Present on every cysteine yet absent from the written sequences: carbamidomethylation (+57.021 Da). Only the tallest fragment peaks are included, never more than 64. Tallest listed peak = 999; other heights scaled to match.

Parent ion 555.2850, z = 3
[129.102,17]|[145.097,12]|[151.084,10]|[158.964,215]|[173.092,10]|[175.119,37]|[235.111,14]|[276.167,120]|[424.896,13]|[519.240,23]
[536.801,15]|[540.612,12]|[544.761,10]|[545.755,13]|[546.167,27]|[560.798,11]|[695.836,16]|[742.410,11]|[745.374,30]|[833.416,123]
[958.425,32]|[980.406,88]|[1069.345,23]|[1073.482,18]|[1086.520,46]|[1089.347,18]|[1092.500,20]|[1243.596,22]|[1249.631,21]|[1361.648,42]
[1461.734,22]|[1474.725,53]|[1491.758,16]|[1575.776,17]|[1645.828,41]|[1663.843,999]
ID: ATLEEREREEFVR (90%)
Theoretical neutral mass: 1662.8325 Da
Error: +0.4 ppm
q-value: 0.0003
Protein match: A-type ATP synthase subunit D (atpD, A0A060HTX6)
Residues: 186-198
Precursor neutral mass: 1662.833 Da
Order not fixed by the main ion series: A1-T2, L3-E4, R6-E10
Annotated peaks:
[129.102,17] <unknown>|[145.097,12] <a2>|[151.084,10] <unknown>|[158.964,215] <unknown>|[173.092,10] <b2>|[175.119,37] <y1>|[235.111,14] <unknown>|[276.167,120] <unknown>|[424.896,13] <unknown>|[519.240,23] <unknown>
[536.801,15] <unknown>|[540.612,12] <unknown>|[544.761,10] <unknown>|[545.755,13] <unknown>|[546.167,27] <unknown>|[560.798,11] <y8++>|[695.836,16] <b11++>|[742.410,11] <unknown>|[745.374,30] <b12++>|[833.416,123] <unknown>
[958.425,32] <unknown>|[980.406,88] <unknown>|[1069.345,23] <unknown>|[1073.482,18] <unknown>|[1086.520,46] <unknown>|[1089.347,18] <unknown>|[1092.500,20] <unknown>|[1243.596,22] <b10>|[1249.631,21] <y9>|[1361.648,42] <y10-NH3>
[1461.734,22] <unknown>|[1474.725,53] <y11-NH3>|[1491.758,16] <y11>|[1575.776,17] <y12-NH3>|[1645.828,41] <unknown>|[1663.843,999] <p>

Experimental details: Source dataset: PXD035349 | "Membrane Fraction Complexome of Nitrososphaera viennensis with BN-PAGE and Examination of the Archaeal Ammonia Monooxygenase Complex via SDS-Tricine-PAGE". The sample was taken from Nitrososphaera viennensis EN76. The study characterises the membrane protein complexes of the ammonia-oxidizing archaeon Nitrososphaera viennensis to determine the subunit composition of the ammonia monooxygenase (AMO) complex. Membrane proteins from bioreactor-grown cells were separated by blue native PAGE, and gel bands were analysed by proteomics. The main AMO band was further resolved by SDS-Tricine-PAGE, and an AmoC band was digested with trypsin, chymotrypsin or GluC to distinguish AmoC homologs. The sample: strain: EN76; material: membrane fraction; medium: freshwater medium with ammonium chloride and pyruvate; setting: continuous bioreactor culture; extract: n-dodecyl-beta-D-maltoside solubilised membrane proteins, gel bands. Digestion: trypsin. The peptides were measured on Q Exactive HF. The software merged each recognised isotope cluster into one peak at charge 1.